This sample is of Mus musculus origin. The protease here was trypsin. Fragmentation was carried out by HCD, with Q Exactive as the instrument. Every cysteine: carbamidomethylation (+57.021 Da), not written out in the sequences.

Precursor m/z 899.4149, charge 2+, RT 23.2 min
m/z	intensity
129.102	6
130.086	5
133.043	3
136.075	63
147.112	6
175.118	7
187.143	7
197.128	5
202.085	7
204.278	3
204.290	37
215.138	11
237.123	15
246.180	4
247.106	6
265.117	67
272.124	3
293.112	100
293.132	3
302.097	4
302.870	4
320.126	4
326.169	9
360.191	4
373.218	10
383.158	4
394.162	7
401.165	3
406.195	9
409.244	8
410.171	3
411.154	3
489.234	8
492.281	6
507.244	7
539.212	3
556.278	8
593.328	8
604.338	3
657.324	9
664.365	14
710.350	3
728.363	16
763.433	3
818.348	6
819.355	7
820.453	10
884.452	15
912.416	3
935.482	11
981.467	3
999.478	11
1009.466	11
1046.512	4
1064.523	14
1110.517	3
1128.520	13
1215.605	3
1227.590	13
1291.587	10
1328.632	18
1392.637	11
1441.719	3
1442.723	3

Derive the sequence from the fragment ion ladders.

The precursor has m/z 899.4149 and charge 2+, which gives a neutral mass of 1796.815 Da.

Stepping through the y ions from the C-terminus, beginning from water plus a proton (19.018):
y1 147.112: +128.094 = K
y2 246.180: +99.068 = V
y3 409.244: +163.064 = Y
y4 556.278: +147.034 = M(+15.99)
y5 657.324: +101.046 = T
y6 728.363: +71.039 = A
y ion 884.452: +156.089 = a mass that would fit R, or G + V
y ion 999.478: +115.026 = D
y ion 1128.520: +129.042 = E
y ion 1291.587: +163.067 = Y
y ion 1392.637: +101.050 = T
Final y -> MH+: 405.19 = an unresolved gap

The b series is read from the N-terminus and starts from a proton (1.007):
b2 293.112: +292.105 = a mass that would fit E + Y
b3 406.195: +113.083 = L/I
b4 507.244: +101.049 = T

What the steps support is <gap 292.105>LTYED<gap 156.089>ATM(ox)YVK; they leave the rest open. L is written for L/I.

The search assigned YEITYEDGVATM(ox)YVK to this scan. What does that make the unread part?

YE weighs 292.106, for the gap of 292.105.
GV weighs 156.090, for the gap of 156.089.
Whole peptide: calculated 1796.818 Da, measured 1796.815.

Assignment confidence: almost certain, 99%
Annotation: 293.112 (b2) | 265.117 (a2) | 136.075 (immonium Y) | 1328.632 (y12-CH4SO) | 728.363 (y6) | 884.452 (y8) | 664.365 (y6-CH4SO) | 1064.523 (y10-CH4SO) | 1128.520 (y10) | 1227.590 (y11-CH4SO) | 935.482 (y9-CH4SO) | 999.478 (y9) | 215.138 (internal IT) | 1392.637 (y12) | 820.453 (y8-CH4SO) | 1291.587 (y11) | 657.324 (y5) | 406.195 (b3) | 489.234 (b4-H2O) | 593.328 (y5-CH4SO) | 556.278 (y4) | 409.244 (y3) | 394.162 (internal TYE) | 507.244 (b4) | 187.143 (internal IT-CO) | 147.112 (y1) | 129.102 (y1-H2O) | 492.281 (y4-CH4SO) | 130.086 (y1-NH3) | 197.128 (internal IT-H2O) | 246.180 (y2) | 302.097 (internal EDG) | 320.126 (internal ATM(ox)) | 410.171 (internal M(ox)YV) | 401.165 (internal EDGV) | 1442.723 (y13-CH4SO iso1) | 763.433 (y7-CH4SO) | 710.350 (y6-H2O) | 272.124 (internal DGV) | 1441.719 (y13-CH4SO) | 981.467 (y9-H2O) | 1110.517 (y10-H2O)